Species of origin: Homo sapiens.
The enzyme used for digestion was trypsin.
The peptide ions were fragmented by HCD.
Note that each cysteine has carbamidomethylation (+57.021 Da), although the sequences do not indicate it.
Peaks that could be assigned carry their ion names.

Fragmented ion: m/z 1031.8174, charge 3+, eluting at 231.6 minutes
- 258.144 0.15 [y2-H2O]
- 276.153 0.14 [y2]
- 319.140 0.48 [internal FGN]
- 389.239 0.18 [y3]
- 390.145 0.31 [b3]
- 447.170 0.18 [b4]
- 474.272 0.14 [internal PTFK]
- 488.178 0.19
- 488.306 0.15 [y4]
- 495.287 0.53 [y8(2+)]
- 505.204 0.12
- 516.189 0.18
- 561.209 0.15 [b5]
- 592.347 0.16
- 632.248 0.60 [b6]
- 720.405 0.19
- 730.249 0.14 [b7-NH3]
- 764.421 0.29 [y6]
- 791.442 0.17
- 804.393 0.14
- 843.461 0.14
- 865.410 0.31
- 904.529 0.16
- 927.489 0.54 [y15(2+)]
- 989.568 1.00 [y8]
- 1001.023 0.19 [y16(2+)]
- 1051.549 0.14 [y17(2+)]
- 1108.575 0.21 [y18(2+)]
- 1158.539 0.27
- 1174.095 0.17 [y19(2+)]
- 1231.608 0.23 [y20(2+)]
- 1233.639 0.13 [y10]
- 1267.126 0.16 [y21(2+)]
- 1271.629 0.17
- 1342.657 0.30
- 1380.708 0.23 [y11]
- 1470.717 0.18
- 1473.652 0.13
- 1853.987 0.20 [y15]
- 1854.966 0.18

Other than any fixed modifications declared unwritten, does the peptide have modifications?
Yes, namely cyclisation to pyroglutamate on the N-terminus.

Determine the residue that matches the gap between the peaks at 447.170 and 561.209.
The spacing comes out at 114.039. That corresponds to asparagine (N), residue mass 114.043.

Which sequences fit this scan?
1) (pyro)-QMFGNADMNTFPTFKFEDPKFEVIEK, 0.99

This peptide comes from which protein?
ATP synthase peripheral stalk subunit F6, mitochondrial (ATP5PF, P18859), residues 80 to 105.

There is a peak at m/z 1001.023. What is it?
The signal at m/z 1001.023 is annotated y16(2+): the last 16 residues (FPTFKFEDPKFEVIEK), charge 2+.

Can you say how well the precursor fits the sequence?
+0.1 ppm, based on a calculated m/z of 1031.8173.